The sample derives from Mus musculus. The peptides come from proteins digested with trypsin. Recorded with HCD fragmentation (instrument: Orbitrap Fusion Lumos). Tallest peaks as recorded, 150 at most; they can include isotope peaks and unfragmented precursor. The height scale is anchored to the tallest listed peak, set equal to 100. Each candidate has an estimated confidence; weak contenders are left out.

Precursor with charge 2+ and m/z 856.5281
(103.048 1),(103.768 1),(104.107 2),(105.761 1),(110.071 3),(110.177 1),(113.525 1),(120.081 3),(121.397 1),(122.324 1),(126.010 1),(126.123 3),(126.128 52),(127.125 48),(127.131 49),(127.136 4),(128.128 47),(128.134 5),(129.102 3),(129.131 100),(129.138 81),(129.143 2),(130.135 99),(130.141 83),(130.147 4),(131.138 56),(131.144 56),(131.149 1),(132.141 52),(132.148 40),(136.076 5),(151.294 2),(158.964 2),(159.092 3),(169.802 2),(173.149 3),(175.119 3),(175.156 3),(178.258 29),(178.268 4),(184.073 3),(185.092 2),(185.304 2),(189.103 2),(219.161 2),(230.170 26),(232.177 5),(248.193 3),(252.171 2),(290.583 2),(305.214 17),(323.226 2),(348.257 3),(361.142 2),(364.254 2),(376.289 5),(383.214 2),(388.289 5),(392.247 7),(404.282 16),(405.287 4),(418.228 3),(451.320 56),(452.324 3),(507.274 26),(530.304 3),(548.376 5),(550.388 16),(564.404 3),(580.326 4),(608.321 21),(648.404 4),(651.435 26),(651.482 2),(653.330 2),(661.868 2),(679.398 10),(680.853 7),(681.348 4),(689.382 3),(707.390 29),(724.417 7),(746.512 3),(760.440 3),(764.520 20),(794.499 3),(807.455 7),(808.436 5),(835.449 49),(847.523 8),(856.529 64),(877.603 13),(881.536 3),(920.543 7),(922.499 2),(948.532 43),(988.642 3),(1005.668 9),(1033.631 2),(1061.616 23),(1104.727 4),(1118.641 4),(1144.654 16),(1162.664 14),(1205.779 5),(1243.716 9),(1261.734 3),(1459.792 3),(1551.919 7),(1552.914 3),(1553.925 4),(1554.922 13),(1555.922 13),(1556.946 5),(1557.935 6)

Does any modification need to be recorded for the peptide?
Yes, the peptide is modified: a TMTpro tag on the N-terminus and a TMTpro tag on K10.

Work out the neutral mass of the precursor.
The value is 1711.042 Da, the product of (m/z − 1.00728) and 2.

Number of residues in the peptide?
Residues: 10.

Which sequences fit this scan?
(tmtpro)-SDTVQLLTVK(tmtpro) - firm, 99%

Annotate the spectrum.
126.123 -> reporter ion | 126.128 -> reporter ion | 127.125 -> reporter ion | 127.131 -> reporter ion | 127.136 -> reporter ion | 128.128 -> reporter ion | 128.134 -> reporter ion | 129.131 -> reporter ion | 129.138 -> reporter ion | 129.143 -> reporter ion | 130.135 -> reporter ion | 130.141 -> reporter ion | 130.147 -> reporter ion | 131.138 -> reporter ion | 131.144 -> reporter ion | 131.149 -> reporter ion | 132.141 -> reporter ion | 132.148 -> reporter ion | 305.214 -> intact tag | 364.254 -> a1 | 392.247 -> b1 | 451.320 -> y1 | 452.324 -> y1 M+1 | 507.274 -> b2 | 550.388 -> y2 | 580.326 -> a3 | 608.321 -> b3 | 651.435 -> y3 | 679.398 -> a4 | 689.382 -> b4-H2O | 707.390 -> b4 | 746.512 -> y4-H2O | 764.520 -> y4 | 807.455 -> a5 | 835.449 -> b5 | 847.523 -> p-H2O 2+ | 856.529 -> p 2+ | 877.603 -> y5 | 920.543 -> a6 | 948.532 -> b6 | 988.642 -> y6-NH3 | 1005.668 -> y6 | 1061.616 -> b7 | 1104.727 -> y7 | 1144.654 -> b8-H2O | 1162.664 -> b8 | 1205.779 -> y8 | 1243.716 -> b9-H2O | 1261.734 -> b9

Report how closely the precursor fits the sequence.
theoretical_mz=856.5261; error=+2.3 ppm.

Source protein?
A-kinase anchor protein 12 (Akap12, Q9WTQ5), residues 175 to 184.

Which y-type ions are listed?
y1, y2, y3, y4, y5, y6, y7 and y8.